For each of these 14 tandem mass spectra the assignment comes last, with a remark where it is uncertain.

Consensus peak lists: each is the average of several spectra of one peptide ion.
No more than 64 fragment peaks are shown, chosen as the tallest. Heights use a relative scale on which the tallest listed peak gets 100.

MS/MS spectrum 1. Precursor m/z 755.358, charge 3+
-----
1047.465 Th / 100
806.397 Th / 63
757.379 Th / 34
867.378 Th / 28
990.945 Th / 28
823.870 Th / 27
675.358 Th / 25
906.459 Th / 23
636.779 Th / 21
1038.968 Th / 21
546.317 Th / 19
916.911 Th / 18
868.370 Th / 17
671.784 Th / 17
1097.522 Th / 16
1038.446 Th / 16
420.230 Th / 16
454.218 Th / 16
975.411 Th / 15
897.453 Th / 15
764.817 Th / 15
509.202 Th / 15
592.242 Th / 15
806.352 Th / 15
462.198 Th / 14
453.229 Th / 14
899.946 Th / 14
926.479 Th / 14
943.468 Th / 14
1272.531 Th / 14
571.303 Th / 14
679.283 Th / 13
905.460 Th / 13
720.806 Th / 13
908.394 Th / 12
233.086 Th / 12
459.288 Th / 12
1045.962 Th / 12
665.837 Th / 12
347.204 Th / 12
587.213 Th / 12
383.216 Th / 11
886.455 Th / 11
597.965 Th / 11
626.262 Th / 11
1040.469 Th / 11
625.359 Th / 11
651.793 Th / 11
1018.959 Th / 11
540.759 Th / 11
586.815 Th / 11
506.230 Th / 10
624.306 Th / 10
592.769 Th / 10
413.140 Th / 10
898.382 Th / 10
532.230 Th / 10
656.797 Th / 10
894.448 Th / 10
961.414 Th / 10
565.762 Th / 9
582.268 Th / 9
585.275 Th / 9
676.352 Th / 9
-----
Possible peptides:
- AVGGFVSHC[Carbamidomethyl]GWNSVMESLAAGK (prob. 99%)
Monoisotopic mass: 2263.0514 Da
Order taken from the database: A1-V2, G4-F5, H8-N12, L18-K22
Fragment assignments:
1047.465 y20^2+
806.397 y8
867.378 y16^2+
823.870 y15^2+
675.358 y7
636.779 b12^2+
1038.968 y20-NH3^2+
546.317 y6
916.911 y17^2+
671.784 b13-NH3^2+
1038.446 y20-H2O^2+
453.229 y9^2+
1272.531 b12
905.460 y9
720.806 b14-H2O^2+
908.394 y17-NH3^2+
459.288 y5
1018.959 y19^2+
676.352 y7 13C

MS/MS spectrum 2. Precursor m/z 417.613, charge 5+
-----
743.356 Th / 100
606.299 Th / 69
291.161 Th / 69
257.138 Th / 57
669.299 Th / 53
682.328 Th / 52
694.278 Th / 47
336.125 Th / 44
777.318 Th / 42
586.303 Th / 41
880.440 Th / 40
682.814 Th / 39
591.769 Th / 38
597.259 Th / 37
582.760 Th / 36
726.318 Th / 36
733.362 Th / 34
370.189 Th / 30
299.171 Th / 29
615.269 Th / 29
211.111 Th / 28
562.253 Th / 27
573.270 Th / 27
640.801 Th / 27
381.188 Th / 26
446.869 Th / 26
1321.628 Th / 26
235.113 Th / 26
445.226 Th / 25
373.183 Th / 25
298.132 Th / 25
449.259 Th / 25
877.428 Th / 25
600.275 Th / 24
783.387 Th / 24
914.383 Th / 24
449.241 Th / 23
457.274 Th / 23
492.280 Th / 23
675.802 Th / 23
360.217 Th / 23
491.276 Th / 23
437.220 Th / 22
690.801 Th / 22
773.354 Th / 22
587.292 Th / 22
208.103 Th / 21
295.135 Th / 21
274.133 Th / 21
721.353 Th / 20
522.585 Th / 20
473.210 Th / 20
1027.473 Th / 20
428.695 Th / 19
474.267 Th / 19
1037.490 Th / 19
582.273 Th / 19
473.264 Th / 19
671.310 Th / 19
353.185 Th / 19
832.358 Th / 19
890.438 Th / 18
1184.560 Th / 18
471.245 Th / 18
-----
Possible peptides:
- AATAPTHLHFFFHDTVSGK (prob. 90%)
Monoisotopic mass: 2083.0276 Da
Order taken from the database: A1-L8, T15-V16, S17-K19
Fragment assignments:
743.356 y7
606.299 y6
291.161 y3
586.303 internal PTHLH
726.318 y7-NH3
733.362 internal PTHLHF
1321.628 y11
449.241 internal PTHL
491.276 y5
295.135 y6-NH3^2+
274.133 y3-NH3
1037.490 y9
473.264 y5-H2O
890.438 y8
1184.560 y10

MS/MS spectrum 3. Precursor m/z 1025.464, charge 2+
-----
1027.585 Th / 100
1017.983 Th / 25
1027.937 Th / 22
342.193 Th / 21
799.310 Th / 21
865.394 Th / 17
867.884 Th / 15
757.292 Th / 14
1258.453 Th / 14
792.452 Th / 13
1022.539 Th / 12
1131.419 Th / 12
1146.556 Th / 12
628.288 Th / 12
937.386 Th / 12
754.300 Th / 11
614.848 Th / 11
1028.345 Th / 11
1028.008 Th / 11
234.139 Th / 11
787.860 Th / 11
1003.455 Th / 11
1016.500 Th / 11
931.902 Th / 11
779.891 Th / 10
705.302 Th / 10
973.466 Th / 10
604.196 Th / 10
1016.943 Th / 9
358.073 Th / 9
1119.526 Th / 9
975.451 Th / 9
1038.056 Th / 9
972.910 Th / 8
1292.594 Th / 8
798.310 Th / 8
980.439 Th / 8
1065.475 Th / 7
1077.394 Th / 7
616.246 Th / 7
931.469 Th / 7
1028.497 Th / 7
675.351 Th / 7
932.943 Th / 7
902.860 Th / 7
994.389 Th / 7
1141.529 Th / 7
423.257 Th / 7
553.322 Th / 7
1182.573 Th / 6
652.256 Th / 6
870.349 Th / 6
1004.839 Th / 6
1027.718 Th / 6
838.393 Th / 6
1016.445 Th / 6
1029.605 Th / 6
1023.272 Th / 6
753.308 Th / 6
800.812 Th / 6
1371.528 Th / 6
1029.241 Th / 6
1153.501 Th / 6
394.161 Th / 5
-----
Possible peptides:
- DIILSHLETC[Carbamidomethyl]DTC[Carbamidomethyl]GGSGSK (prob. 99%)
Monoisotopic mass: 2048.9143 Da
Order taken from the database: D1-I3, S5-H6, E8-T9, C13-G17, S18-K19
Fragment assignments:
342.193 b3
799.310 b14-H2O^2+
1258.453 y12
792.452 b7
1022.539 b9
1028.345 y10
234.139 y2
1016.943 precursor-NH3^2+
798.310 y15^2+
902.860 y17-NH3^2+
1182.573 b10
652.256 y7
1016.445 precursor-H2O^2+
753.308 y8
1371.528 y13

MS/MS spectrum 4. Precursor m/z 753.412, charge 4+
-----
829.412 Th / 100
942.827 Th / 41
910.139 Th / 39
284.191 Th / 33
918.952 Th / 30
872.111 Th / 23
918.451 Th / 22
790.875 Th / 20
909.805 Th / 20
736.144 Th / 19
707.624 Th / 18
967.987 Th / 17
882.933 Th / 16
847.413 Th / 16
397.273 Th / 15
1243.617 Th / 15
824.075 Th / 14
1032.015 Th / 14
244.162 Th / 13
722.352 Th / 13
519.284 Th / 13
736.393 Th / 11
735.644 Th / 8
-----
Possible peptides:
- ALVLKPPTQGAVAALHMVHC[Carbamidomethyl]FHLAGFPK (prob. 90%)
Monoisotopic mass: 3009.6197 Da
Organism: Zea mays
Order taken from the database: P6-Q9, G10-A11, M17-L23, A24-F26, P27-K28
Fragment assignments:
829.412 y23^3+
942.827 y26^3+
910.139 y25^3+ 13C
284.191 b3
918.952 y16^2+ 13C
872.111 y24^3+
918.451 y16^2+
790.875 y13^2+
909.805 y25^3+
967.987 y17^2+
882.933 y15^2+
847.413 y14^2+
397.273 b4
1243.617 y23^2+
1032.015 y19^2+
244.162 y2
722.352 y12^2+
519.284 y5
735.644 y27^4+

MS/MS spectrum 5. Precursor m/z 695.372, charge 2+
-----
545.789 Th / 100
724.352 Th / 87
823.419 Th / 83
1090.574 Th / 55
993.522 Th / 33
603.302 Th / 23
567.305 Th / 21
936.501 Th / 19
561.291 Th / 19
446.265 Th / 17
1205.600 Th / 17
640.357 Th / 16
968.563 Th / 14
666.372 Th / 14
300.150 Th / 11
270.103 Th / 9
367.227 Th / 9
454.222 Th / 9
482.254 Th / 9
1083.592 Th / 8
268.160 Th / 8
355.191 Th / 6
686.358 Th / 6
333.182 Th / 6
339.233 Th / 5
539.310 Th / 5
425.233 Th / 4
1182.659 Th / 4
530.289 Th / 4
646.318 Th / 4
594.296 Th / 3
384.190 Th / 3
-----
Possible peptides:
- ALDPGLVYDLGTR (prob. 99%)
Monoisotopic mass: 1388.7300 Da
Order taken from the database: A1-L2, G11-R13
Fragment assignments:
545.789 y10^2+
724.352 y6
823.419 y7
1090.574 y10
993.522 y9
603.302 y11^2+
567.305 b6
936.501 y8
561.291 y5
446.265 y4
1205.600 y11
666.372 b7
300.150 b3
270.103 internal DPG
367.227 internal PGLV
454.222 b5
268.160 internal PGL
686.358 precursor-H2O^2+
333.182 y3
539.310 a6
530.289 internal PGLVY
594.296 y11-H2O^2+

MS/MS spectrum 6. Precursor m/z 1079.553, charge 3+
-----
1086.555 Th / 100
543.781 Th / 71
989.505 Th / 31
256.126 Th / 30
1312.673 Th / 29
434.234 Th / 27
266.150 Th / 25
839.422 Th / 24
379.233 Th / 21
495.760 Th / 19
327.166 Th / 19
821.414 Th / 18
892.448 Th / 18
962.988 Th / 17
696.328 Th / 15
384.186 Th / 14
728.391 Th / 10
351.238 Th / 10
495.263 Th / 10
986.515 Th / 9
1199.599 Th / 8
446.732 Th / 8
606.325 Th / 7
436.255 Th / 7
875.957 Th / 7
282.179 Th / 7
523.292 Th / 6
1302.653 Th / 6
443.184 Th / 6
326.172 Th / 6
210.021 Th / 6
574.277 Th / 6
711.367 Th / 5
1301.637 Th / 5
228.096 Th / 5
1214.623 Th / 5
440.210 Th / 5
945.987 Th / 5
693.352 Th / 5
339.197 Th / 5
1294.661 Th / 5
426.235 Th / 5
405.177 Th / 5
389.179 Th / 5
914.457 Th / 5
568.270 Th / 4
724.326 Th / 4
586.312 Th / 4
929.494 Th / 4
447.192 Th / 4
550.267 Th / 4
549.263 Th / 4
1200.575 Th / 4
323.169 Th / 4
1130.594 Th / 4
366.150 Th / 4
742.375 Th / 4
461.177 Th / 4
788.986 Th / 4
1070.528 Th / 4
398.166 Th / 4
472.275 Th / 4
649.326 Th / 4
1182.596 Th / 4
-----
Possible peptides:
- [Acetyl]-AAAAGPSSSVKETLPPALGSTSQPPPVFDGTTR (prob. 90%)
Monoisotopic mass: 3235.6361 Da
Order taken from the database: A1-A3, P6-S7, S8-T13, P16-T21, P26-V27, G30-R33
Fragment assignments:
1086.555 y10
543.781 y10^2+
989.505 y9
256.126 b3
1312.673 b14
434.234 y4
266.150 internal PPA
379.233 internal LPPA
327.166 b4
821.414 y16-H2O^2+
892.448 y8
962.988 y19^2+
696.328 y6
384.186 b5
1199.599 b13
446.732 y8^2+
436.255 internal PPALG
282.179 internal PAL
523.292 internal PPALGS
1302.653 y12 13C
1301.637 y12
1214.623 y11
339.197 internal PALG
1294.661 b14-H2O
426.235 internal PALGS
914.457 y18^2+
568.270 b7
724.326 b9-H2O
586.312 internal PSSSVK
550.267 b7-H2O
549.263 y5
323.169 internal QPP
472.275 internal KETL

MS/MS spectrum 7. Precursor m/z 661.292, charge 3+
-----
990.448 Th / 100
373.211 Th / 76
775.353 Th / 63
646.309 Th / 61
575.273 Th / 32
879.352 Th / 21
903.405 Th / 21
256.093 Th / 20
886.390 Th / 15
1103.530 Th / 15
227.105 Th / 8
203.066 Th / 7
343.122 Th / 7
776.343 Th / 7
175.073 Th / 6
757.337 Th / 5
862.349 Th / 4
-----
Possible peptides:
- DSASFENQLSQEASDPEK (prob. 90%)
Monoisotopic mass: 1980.8549 Da
Order taken from the database: D1-S2, A3-Q8, S14-D15, P16-K18
Fragment assignments:
990.448 y9
373.211 y3
775.353 y7
646.309 y6
575.273 y5
879.352 b8
903.405 y8
256.093 b3-H2O
886.390 y8-NH3
1103.530 y10
227.105 internal PE
203.066 b2
343.122 b4-H2O
776.343 y7 13C
175.073 a2
757.337 y7-H2O

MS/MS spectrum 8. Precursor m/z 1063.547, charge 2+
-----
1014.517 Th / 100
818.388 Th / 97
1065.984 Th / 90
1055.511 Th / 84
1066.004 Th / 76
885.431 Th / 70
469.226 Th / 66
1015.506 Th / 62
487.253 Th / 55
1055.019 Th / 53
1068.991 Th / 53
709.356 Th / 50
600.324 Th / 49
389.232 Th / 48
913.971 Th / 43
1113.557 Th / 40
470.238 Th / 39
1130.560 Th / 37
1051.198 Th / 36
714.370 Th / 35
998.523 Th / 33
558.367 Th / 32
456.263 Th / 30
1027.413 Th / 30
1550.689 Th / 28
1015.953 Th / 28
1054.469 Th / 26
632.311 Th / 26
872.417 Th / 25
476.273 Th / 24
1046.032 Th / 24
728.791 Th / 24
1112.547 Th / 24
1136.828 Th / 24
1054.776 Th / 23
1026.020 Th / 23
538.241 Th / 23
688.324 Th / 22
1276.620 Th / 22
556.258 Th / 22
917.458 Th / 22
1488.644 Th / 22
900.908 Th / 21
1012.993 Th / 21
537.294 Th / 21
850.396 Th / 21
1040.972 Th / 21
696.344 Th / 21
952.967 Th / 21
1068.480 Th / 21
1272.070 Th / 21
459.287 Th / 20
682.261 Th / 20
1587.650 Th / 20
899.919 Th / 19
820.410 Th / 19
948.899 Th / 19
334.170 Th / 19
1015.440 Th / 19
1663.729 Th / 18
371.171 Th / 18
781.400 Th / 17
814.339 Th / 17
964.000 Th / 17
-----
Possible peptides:
- AQTSVINGNLNPVWNEELK (prob. 99%)
Monoisotopic mass: 2125.0804 Da
Order taken from the database: A1-Q2, T3-V5, G8-N9, N15-E16, E17-K19
Fragment assignments:
1014.517 y8
818.388 y6
1055.511 precursor-NH3^2+ 13C
885.431 b9
469.226 b5-H2O
1015.506 y8 13C
487.253 b5
1055.019 precursor-NH3^2+
600.324 b6
389.232 y3
470.238 b5-H2O 13C
714.370 b7
998.523 b10
632.311 y5
1112.547 b11
556.258 y9-NH3^2+
917.458 y7
696.344 b7-H2O
820.410 y14^2+
964.000 y17^2+

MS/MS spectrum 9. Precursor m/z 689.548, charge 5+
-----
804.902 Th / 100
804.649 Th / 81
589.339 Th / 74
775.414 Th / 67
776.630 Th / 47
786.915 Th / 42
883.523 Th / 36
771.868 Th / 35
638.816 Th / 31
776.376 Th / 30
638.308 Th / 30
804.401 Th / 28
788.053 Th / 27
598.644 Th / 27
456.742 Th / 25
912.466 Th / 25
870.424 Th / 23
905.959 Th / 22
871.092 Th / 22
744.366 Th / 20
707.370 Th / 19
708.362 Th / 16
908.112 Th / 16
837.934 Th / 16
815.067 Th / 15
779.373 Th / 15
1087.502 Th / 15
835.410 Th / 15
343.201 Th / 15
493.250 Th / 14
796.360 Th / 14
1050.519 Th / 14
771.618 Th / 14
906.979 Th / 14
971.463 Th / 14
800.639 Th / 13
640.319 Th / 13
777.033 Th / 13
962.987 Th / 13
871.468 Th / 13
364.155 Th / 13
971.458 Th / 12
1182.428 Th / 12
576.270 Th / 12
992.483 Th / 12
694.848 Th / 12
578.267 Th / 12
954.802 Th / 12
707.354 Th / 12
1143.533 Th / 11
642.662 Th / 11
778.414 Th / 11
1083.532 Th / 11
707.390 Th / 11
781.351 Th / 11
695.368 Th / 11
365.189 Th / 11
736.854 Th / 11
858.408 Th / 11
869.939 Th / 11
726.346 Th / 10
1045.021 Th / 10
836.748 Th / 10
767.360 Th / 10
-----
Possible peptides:
- DLIQN[Deamidated]HLTFC[Carbamidomethyl]IYNHTALLPEHHWPIGFR (prob. 70%)
- DLIQ[Deamidated]NHLTFC[Carbamidomethyl]IYNHTALLPEHHWPIGFR (prob. 15%)
Fragment assignments for the first candidate:
589.339 y5
775.414 y6
786.915 y13^2+
638.816 y10^2+ 13C
638.308 y10^2+
456.742 y7^2+
912.466 y7
870.424 y21^3+
905.959 y15^2+
908.112 y22^3+
835.410 b7
962.987 y16^2+
364.155 internal PEH
694.848 y11^2+
778.414 y13-NH3^2+
1083.532 b9
836.748 y20^3+

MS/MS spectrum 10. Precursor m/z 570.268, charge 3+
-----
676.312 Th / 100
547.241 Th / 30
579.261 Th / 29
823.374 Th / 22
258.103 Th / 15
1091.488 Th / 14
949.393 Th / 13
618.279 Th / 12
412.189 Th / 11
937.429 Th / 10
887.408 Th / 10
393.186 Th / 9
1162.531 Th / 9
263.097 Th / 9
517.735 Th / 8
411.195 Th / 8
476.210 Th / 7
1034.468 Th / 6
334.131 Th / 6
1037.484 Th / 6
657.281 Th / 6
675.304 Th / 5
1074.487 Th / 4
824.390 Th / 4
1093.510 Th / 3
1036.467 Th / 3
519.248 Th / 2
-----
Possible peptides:
- AFDAAAAGPNFPWMSR (prob. 99%)
Monoisotopic mass: 1707.7828 Da
Order taken from the database: A1-D3, M14-R16
Fragment assignments:
676.312 y5
547.241 b6
579.261 y4
823.374 y6
258.103 internal DAA
1091.488 y9
618.279 b7
412.189 y6^2+
937.429 y7
393.186 y3
1162.531 y10
263.097 internal FD
517.735 y8^2+
476.210 b5
1034.468 y8
334.131 b3
657.281 b8-H2O
675.304 b8
1074.487 y9-NH3
824.390 y6 13C
519.248 a6

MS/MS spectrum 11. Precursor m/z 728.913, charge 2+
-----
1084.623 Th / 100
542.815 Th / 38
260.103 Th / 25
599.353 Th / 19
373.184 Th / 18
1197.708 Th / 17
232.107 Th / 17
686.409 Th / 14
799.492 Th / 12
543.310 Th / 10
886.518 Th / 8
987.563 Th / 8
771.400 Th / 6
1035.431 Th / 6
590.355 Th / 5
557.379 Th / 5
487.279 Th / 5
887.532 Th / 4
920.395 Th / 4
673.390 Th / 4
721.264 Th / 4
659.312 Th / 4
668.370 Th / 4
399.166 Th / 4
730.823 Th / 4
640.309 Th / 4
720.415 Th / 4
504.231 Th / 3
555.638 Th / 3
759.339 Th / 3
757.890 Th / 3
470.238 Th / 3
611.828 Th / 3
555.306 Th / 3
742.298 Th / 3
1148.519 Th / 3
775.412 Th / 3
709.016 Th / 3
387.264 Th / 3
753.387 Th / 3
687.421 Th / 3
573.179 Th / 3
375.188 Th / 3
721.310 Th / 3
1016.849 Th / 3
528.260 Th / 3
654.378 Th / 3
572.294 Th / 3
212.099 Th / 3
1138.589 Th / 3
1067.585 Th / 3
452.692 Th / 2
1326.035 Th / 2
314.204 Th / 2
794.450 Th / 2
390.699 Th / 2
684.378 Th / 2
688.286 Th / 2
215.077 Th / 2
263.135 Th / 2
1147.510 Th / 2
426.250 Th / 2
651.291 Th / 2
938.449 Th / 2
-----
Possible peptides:
- C[Carbamidomethyl]VLPTSLEGLVLR (prob. 99%)
Monoisotopic mass: 1455.8119 Da
Order taken from the database: C1-V2, G9-L10, V11-R13
Fragment assignments:
1084.623 y10
542.815 y10^2+
260.103 b2
599.353 y11^2+
373.184 b3
1197.708 y11
232.107 a2
686.409 y6
799.492 y7
543.310 y10^2+ 13C
886.518 y8
987.563 y9
771.400 b7
590.355 y11-H2O^2+
557.379 y5
887.532 y8 13C
640.309 b6-H2O
470.238 b4
387.264 y3
753.387 b7-H2O
687.421 y6 13C
528.260 internal PTSLE
1067.585 y10-NH3

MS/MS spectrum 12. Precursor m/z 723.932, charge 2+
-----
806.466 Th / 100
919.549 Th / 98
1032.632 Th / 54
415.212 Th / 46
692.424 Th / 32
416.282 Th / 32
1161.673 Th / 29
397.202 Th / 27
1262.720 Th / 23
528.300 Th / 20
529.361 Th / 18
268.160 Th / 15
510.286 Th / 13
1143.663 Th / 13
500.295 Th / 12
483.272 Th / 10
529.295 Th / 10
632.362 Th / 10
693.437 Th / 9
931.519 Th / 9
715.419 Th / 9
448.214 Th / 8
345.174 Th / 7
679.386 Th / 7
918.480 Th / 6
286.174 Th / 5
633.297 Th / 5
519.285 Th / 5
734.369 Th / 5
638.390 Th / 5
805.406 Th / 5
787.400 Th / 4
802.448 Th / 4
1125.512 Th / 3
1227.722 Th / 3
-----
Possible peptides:
- AITELLNYIGVIK (prob. 99%)
Monoisotopic mass: 1445.8494 Da
Order taken from the database: A1-I2, G10-K13
Fragment assignments:
806.466 y7
919.549 y8
1032.632 y9
415.212 b4
692.424 y6
416.282 y4
1161.673 y10
397.202 b4-H2O
1262.720 y11
528.300 b5
529.361 y5
268.160 b3-H2O
510.286 b5-H2O
1143.663 y10-H2O
500.295 a5
529.295 b5 13C
693.437 y6 13C
448.214 internal NYIG
918.480 b8
286.174 b3

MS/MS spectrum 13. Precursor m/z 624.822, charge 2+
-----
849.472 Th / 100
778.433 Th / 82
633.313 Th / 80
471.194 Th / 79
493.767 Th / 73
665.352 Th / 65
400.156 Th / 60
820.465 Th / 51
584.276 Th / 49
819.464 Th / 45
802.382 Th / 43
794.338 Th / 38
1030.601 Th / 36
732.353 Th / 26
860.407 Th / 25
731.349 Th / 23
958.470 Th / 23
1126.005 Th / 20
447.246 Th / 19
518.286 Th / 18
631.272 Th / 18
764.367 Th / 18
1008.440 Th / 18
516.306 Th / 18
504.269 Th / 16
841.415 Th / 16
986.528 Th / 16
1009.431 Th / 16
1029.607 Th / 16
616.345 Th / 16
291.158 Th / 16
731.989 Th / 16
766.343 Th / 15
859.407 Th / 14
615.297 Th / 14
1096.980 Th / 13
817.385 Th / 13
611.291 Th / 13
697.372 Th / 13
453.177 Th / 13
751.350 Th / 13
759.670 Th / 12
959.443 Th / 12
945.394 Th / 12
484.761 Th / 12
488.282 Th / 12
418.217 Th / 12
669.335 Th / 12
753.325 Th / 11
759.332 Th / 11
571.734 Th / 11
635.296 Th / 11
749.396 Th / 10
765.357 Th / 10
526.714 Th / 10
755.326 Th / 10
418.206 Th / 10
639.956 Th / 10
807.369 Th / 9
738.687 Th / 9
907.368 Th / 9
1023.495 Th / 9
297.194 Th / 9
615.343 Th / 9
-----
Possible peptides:
- DFHAIFAGVSGK (prob. 99%)
Monoisotopic mass: 1247.6299 Da
Order taken from the database: D1-F2, S10-K12
Fragment assignments:
849.472 y9
778.433 y8
471.194 b4
493.767 y10^2+
665.352 y7
400.156 b3
584.276 b5
802.382 b7
731.349 b6
958.470 b9
447.246 y5
518.286 y6
986.528 y10
291.158 y3
859.407 b8
453.177 b4-H2O
484.761 y10-H2O^2+

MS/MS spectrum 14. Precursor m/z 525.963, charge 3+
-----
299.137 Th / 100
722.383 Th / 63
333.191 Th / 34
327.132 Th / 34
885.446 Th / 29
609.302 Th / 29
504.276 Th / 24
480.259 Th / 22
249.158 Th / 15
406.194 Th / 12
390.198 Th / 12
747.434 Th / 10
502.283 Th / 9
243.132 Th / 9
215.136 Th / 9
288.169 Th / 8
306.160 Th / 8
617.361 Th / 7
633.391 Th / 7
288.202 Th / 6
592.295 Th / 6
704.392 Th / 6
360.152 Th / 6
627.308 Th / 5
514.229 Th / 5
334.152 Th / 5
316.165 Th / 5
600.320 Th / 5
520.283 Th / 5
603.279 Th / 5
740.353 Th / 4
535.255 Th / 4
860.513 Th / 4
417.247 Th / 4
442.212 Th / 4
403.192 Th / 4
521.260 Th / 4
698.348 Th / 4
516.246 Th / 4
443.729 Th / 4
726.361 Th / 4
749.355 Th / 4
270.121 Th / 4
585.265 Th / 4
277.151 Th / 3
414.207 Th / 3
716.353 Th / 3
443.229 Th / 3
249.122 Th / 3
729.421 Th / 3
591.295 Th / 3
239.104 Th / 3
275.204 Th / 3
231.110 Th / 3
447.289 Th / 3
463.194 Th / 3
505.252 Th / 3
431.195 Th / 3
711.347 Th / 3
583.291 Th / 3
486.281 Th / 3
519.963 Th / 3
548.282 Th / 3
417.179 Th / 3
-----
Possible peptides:
- APDFATIINSVTAKK (prob. 90%)
Monoisotopic mass: 1574.8668 Da
Order taken from the database: D3-F4, A5-T6, S10-V11, T12-A13
Fragment assignments:
747.434 y7
502.283 y14^3+
633.391 y6
704.392 y13^2+
520.283 precursor-NH3^3+
603.279 b6
860.513 y8
403.192 a4
698.348 b7-H2O
585.265 b6-H2O
716.353 b7
729.421 y7-H2O
275.204 y2
447.289 y4
431.195 b4
519.963 precursor-H2O^3+

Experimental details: Derived from Zea mays. Fragmented using CID.